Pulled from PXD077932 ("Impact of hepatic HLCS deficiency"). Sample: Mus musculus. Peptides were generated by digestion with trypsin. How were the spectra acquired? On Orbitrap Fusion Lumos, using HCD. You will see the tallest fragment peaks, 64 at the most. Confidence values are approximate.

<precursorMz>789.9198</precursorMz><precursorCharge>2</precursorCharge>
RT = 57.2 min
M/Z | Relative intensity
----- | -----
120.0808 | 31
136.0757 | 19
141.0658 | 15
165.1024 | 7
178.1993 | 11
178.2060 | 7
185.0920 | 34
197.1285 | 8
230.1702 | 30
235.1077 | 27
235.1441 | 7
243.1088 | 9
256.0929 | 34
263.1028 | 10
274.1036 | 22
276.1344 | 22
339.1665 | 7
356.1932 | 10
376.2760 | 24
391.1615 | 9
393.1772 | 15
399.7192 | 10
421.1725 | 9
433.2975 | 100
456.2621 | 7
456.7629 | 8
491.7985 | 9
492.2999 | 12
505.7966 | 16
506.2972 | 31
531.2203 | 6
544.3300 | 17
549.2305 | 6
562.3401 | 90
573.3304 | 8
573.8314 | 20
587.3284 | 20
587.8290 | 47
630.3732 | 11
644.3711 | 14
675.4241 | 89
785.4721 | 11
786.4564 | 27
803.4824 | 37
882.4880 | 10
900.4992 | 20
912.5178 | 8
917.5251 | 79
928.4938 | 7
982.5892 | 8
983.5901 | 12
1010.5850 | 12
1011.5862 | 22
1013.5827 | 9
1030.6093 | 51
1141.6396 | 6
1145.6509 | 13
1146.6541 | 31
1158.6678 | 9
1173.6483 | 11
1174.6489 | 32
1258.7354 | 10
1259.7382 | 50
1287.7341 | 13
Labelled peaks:
m/z 433.30: y2
m/z 562.34: y3
m/z 675.42: y4
m/z 917.53: y6
m/z 1030.61: y7
m/z 803.48: y5
m/z 256.09: b3-H2O
m/z 120.08: imm(F)
m/z 230.17: whole tag
m/z 786.46: y5-NH3
m/z 235.11: int DF-CO
m/z 376.28: y1
m/z 274.10: b3
m/z 276.13: int FQ
m/z 900.50: y6-NH3
m/z 544.33: y3-H2O
m/z 141.07: b2-H2O
m/z 393.18: a4
m/z 644.37: y9-H2O 2+
m/z 1287.73: y9-H2O
m/z 785.47: y5-H2O
m/z 356.19: int QLN
m/z 263.10: int DF
m/z 1158.67: y8
m/z 1013.58: y7-NH3
m/z 421.17: b4
m/z 391.16: int DFQ
m/z 243.11: int NQ
m/z 1141.64: y8-NH3
m/z 549.23: b5
m/z 531.22: b5-H2O
Peptide call: GTDFQLNQLEGK[+229.1629] [near certain, 99%]
PTMs: a TMT 6/10/11-plex tag on K12; Formula: C66[13C]4H112N17[15N]O23; Mass error: -0.1 ppm; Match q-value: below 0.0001; Residues the ladder does not order: G1-D3